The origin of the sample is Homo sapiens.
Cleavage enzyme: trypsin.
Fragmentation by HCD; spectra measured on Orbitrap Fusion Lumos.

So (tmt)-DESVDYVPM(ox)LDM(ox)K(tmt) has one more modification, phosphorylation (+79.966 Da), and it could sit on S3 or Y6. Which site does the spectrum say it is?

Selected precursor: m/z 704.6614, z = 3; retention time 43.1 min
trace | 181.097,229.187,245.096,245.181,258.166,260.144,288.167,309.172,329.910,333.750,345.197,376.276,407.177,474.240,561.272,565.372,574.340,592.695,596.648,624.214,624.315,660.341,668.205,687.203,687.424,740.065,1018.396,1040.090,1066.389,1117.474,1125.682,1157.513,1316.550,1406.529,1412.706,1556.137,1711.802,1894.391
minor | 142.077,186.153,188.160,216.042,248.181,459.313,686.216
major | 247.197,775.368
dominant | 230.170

Evidence: b3 at 561.272, b4 at 660.341 and b5 at 775.368. Fits Y6. Does not fit S3. The position is Y6, as in (tmt)-DESVDY(ph)VPM(ox)LDM(ox)K(tmt).

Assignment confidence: high, 99%
Annotated peaks: {"230.170": "cleaved tag", "775.368": "b5", "216.042": "immonium Y(ph)", "459.313": "y2-64", "1018.396": "b6", "474.240": "b2", "687.424": "y4-64", "574.340": "y3-64", "561.272": "b3", "376.276": "y1", "345.197": "b1", "660.341": "b4", "1117.474": "b7"}